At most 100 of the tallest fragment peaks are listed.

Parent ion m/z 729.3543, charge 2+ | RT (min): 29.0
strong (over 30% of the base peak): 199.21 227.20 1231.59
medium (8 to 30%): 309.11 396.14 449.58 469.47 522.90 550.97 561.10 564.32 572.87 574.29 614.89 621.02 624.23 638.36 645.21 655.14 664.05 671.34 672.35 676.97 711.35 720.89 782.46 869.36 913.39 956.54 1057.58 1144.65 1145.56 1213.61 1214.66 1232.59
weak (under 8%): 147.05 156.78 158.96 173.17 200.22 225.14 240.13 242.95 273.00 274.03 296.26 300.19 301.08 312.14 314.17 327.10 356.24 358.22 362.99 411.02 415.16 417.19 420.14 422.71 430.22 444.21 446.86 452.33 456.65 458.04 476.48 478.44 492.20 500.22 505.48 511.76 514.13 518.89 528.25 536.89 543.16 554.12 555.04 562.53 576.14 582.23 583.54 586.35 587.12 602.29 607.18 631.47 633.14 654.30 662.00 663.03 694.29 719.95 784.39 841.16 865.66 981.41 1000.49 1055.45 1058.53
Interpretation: IISSGSEIGNHSWA, 99%
Molecular formula: C63H96N18O22 | Theoretical neutral mass: 1456.6947 Da | Intensity explained: 35% | Bond coverage: 8 of 13 | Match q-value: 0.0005 | Source protein: cellulase (Ccel_0286, B8I593) | Residues: 154-167 | Protein's organism: Ruminiclostridium cellulolyticum | Precursor neutral mass: 1456.694 Da | Termini: one end was not made by the enzyme | Order not fixed by the main ion series: G9-N10, H11-A14
Explained peaks: 199.21 a2, 227.20 b2, 296.26 b3-H2O, 314.17 b3, 430.22 a5, 500.22 y4, 572.87 y11++, 654.30 y6-NH3, 664.05 y13-H2O++, 671.34 y6, 784.39 y7, 913.39 y8, 1000.49 y9, 1057.58 y10, 1058.53 y10 13C, 1144.65 y11, 1145.56 y11 13C, 1213.61 y12-H2O, 1231.59 y12, 1232.59 y12 13C

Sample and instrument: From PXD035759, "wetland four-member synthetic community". Experimental condition: organism: Ruminiclostridium cellulolyticum + Desulfovibrio vulgaris + Methanospirillum hungatei + Methanosaeta concilii; strain: H10 + Hildenborough + JF-1 + GP6; material: cells (quad-culture cell pellet); medium: modified VM medium with 10 g/L cellulose. Protease: trypsin. How were the spectra acquired? On LTQ Orbitrap Elite, using HCD. The fragment scans are low resolution (about ±0.5 m/z).